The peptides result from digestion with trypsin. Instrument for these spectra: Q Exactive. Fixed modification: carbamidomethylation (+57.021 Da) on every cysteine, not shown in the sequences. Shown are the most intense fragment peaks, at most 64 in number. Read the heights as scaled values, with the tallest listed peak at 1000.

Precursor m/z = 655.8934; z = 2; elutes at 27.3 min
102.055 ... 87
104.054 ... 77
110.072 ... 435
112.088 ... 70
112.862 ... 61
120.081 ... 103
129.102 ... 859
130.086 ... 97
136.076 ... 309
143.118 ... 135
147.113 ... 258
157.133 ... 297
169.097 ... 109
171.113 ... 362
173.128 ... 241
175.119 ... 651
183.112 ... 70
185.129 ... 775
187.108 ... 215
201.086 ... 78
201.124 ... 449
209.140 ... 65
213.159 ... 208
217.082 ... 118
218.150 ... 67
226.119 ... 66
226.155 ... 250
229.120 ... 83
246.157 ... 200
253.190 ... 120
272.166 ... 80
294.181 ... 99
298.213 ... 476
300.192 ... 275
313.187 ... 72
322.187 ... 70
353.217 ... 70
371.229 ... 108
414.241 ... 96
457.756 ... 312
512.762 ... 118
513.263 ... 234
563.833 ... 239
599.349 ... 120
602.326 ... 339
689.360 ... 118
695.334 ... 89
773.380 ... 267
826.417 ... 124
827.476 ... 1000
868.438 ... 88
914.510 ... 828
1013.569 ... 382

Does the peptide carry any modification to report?
No, there is none to report.

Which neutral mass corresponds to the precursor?
(m/z − 1.00728) × 2 = 1309.772 Da.

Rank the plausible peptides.
IAIVSPKPQTTR
Confidence in the match: 0.99
Lower-ranked matches: nothing close

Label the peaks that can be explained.
| m/z | ion |
|---|---|
| 175.119 | y1 |
| 602.326 | y5 |
| 827.476 | y7 |
| 414.241 | y7²⁺ |
| 914.510 | y8 |
| 457.756 | y8²⁺ |
| 1013.569 | y9 |
| 563.833 | y10²⁺ |
| 599.349 | y11²⁺ |
| 185.129 | b2 |
| 298.213 | b3 |
| 157.133 | a2 |
| 169.097 | VS-H2O internal |
| 187.108 | VS internal |
| 213.159 | IV internal |
| 226.119 | PQ internal |
| 226.155 | PK internal |
| 300.192 | IVS internal |
| 313.187 | SPK internal |
| 371.229 | AIVS internal |
| 112.088 | immonium R-NH3 |